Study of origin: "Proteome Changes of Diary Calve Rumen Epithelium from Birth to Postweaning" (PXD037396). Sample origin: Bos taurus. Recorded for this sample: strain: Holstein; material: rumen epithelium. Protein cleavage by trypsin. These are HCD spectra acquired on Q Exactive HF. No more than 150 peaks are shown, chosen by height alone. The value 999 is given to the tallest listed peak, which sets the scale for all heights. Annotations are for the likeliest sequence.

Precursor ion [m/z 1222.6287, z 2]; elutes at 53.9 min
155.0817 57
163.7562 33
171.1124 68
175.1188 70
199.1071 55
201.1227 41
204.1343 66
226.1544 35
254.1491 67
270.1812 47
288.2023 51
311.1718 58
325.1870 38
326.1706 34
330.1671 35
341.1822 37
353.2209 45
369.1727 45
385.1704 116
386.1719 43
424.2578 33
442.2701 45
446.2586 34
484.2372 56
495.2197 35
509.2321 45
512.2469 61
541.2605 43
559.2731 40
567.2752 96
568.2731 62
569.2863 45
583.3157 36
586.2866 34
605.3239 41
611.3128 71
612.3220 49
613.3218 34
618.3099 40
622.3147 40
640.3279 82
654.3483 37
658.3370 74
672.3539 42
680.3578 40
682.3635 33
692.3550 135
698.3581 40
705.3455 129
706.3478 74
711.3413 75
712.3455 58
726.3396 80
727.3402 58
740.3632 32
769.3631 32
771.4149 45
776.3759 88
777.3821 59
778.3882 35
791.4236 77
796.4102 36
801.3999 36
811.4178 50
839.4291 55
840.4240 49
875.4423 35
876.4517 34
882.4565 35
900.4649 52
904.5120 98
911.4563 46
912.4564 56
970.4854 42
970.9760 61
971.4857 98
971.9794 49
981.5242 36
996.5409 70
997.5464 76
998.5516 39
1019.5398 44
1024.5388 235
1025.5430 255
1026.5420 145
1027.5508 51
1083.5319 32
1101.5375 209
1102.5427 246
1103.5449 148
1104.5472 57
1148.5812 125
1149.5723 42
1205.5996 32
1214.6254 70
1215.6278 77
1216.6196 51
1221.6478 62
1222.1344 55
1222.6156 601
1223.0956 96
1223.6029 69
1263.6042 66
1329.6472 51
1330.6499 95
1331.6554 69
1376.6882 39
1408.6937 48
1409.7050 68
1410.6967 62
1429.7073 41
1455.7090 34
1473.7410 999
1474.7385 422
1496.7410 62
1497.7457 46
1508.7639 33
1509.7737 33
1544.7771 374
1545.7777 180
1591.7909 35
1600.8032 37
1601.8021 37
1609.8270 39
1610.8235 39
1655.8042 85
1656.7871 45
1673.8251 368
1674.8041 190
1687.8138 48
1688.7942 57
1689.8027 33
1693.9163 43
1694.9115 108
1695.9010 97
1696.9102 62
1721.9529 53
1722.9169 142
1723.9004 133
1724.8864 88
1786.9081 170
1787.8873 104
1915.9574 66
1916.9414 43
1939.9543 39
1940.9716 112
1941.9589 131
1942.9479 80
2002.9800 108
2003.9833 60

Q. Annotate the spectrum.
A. 1473.7410: y13, 1222.6156: precursor++, 1474.7385: y13 13C, 1544.7771: y14, 1673.8251: y15, 1545.7777: y14 13C, 1786.9081: y16, 692.3550: y6, 1148.5812: y10, 2002.9800: y18, 904.5120: y8, 1655.8042: y15-H2O, 640.3279: b7-H2O, 791.4236: y7, 658.3370: b7, 175.1188: y1, 171.1124: b2, 1263.6042: y11, 1915.9574: y17, 2003.9833: y18 13C, 311.1718: b4-H2O, 900.4649: b9, 288.2023: y2, 1656.7871: y15-NH3, 442.2701: b5, 1019.5398: y9, 201.1227: int SL, 605.3239: y5, 1376.6882: y12, 330.1671: int LSE, 882.4565: b9-H2O, 326.1706: int PLD, 424.2578: b5-H2O

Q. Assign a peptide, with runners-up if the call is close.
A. VAASLSEIEAPLDEDIVSSTEIR, 99%

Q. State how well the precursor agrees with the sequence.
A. The m/z calculates to 1222.6238, so the error is +4.0 ppm.

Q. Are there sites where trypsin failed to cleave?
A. None.

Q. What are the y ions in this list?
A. y1, y2, y5, y6, y7, y8, y9, y10, y11, y12, y13, y14, y15, y16, y17 and y18.

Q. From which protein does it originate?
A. Microtubule-associated protein 4 (MAP4, P36225), residues 383 to 405.